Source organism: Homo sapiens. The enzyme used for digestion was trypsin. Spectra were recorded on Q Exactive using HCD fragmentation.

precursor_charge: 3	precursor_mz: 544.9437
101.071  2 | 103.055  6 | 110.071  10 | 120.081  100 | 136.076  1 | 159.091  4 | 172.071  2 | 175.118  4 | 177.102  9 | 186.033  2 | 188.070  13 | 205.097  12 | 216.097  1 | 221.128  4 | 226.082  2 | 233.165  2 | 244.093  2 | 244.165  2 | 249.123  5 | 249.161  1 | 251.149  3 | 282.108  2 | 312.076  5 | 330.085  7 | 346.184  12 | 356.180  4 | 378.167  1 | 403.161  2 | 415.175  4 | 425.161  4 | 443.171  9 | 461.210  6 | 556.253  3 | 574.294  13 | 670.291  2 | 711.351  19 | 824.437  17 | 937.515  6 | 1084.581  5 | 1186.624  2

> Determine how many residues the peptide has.
14 amino acid residues.

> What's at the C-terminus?
Arginine, symbol R.

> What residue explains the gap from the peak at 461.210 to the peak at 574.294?
Measured gap 113.084 versus residue mass 113.084: a match to leucine or isoleucine (L/I).

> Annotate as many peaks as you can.
175.118 y_1
346.184 y_3
461.210 y_4
574.294 y_5
711.351 y_6
356.180 y_6^2
824.437 y_7
937.515 y_8
1084.581 y_9
205.097 b_2
177.102 a_2
172.071 int(GN)
216.097 int(NE-CO)
221.128 int(TF-CO)
226.082 int(NE-H2O)
244.093 int(NE)
249.123 int(TF)
251.149 int(IH)
378.167 int(ETF)
110.071 imm H
120.081 imm F

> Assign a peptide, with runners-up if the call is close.
#1 FGNETFIIHLDNGR, 99%

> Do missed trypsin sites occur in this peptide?
None were missed.

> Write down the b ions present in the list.
b2.

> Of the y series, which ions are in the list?
y1, y3, y4, y5, y6, y7, y8 and y9.

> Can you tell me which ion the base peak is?
That's imm F at m/z 120.081, in other words the immonium ion of phenylalanine.